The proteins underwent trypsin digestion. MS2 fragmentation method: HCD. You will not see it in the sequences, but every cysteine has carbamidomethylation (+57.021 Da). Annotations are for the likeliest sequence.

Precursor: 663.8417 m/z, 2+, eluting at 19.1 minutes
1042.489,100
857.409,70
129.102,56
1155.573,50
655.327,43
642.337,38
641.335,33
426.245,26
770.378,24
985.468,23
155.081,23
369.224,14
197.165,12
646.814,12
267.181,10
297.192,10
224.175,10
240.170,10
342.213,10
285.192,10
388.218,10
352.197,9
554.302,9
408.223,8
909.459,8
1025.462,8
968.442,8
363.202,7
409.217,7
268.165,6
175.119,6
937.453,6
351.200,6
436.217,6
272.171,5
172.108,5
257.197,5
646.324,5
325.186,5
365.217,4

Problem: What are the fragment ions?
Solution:
y1 +R	175.119
y2 +P	272.171
y3 +P	369.224
y4 +G	426.245
y5 +Q	554.302
y6 +S	641.335
y7 +E	770.378
y8 +S	857.409
y9 +Q	985.468
y10 +G	1042.489
y11 +L	1155.573
b1 +(carb)-K	172.108
b2 +L	285.192
b3 +G	342.213
y3-NH3	352.197
y4-NH3	409.217
y9-NH3	968.442
y10-NH3	1025.462
b2-H2O	267.181
b2-NH3	268.165
b3-NH3	325.186
a2	257.197
precursor-NH3++	655.327
int(GP)	155.081

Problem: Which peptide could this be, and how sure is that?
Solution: (carb)-KLGQSESQGPPR (confidence 0.99)

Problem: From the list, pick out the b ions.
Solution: b1, b2 and b3.

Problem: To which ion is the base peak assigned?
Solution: The peak at m/z 1042.489 comes from y10, that is, the last 10 residues (GQSESQGPPR), charge 1+.

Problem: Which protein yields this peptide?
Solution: 26S proteasome non-ATPase regulatory subunit 9 (PSMD9, O00233), residues 123 to 134.

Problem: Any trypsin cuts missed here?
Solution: Yes, 1; the enzyme did not cut after K1.